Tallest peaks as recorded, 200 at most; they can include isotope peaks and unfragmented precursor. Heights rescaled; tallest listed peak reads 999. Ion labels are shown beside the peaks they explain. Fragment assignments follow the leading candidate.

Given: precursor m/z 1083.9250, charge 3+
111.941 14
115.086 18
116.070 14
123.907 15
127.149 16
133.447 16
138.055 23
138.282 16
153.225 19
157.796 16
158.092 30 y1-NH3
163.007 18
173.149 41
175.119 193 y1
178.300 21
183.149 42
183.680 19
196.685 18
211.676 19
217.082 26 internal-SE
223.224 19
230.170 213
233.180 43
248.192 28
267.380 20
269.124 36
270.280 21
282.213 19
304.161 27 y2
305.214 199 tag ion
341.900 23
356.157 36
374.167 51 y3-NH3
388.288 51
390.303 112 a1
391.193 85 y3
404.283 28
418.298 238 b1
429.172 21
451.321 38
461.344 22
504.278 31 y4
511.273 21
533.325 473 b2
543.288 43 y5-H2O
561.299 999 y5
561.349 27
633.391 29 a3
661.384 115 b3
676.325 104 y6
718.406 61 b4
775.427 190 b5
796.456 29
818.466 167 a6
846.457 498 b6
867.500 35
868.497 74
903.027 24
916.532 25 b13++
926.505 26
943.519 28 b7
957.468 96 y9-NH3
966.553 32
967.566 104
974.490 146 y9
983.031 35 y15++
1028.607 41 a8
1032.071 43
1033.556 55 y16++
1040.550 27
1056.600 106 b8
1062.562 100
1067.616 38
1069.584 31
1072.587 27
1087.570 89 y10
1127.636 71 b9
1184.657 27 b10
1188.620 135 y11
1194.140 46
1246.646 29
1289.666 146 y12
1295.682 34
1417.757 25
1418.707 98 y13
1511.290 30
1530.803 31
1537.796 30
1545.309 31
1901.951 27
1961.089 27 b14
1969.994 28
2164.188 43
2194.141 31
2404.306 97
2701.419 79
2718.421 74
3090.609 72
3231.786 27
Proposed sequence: [TMTpro]-LDQGGAPLAGTNK[TMTpro]ETTIQGLDGLSER (secure, 99%)
Modifications: a TMTpro tag on the N-terminus and a TMTpro tag on K13
Molecular formula: C126[13C]14H235N35[15N]4O48
Monoisotopic mass: 3248.7498 Da
Precursor mass error: +1.0 ppm
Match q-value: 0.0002
Taxon: Mus musculus
Precursor neutral mass: 3248.753 Da

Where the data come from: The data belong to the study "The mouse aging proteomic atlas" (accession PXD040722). Species of origin: Mus musculus. Sample details: strain: C57BL/6J; genotype: wild type; mixed in run: ages 6, 15, 24 and 30 months. The digesting enzyme was trypsin. Mass spectrometer: Orbitrap Fusion Lumos.